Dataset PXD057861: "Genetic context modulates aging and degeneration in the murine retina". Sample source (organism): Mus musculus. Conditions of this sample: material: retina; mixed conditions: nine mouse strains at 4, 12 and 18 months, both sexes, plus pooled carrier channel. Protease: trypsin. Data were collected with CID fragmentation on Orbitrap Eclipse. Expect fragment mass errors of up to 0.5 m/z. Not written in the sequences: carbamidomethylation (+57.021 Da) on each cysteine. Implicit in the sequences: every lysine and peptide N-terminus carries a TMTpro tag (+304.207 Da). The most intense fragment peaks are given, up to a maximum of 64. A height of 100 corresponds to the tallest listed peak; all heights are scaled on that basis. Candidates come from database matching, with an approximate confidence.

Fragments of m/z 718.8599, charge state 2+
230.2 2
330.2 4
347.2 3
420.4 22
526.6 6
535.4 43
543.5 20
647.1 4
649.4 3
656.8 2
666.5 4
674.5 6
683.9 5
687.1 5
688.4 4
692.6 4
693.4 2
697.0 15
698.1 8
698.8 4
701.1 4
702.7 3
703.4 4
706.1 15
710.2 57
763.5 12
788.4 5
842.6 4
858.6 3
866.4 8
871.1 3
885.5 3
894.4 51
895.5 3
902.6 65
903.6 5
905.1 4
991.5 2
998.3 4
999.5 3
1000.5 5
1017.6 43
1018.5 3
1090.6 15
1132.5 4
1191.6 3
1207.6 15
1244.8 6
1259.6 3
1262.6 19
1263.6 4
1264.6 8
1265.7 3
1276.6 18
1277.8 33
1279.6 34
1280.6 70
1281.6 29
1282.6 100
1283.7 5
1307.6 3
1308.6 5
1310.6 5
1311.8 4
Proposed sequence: DDNNMPVTAR, firm, 99%
Formula: C52[13C]7H98N16[15N]2O21S
Theoretical neutral mass: 1435.7050 Da
Precursor mass error: +0.2 ppm
Cleavages seen: 9 of 9
Species: Mus musculus
Interpreted peaks:
y8 902.6
prec-18^2 710.2
b5 894.4
y9 1017.6
b2 535.4
b1 420.4
y5 543.5
b9 1262.6
b7 1090.6
b4 763.5
y6 674.5
b9-18 1244.8
y9-17 1000.5
y8 M+1 903.6
b9 M+1 1263.6
y3-17 330.2
y9 M+1 1018.5
b8 1191.6
y8-17 885.5
b5 M+1 895.5
b3 649.4
y3 347.2
b6 991.5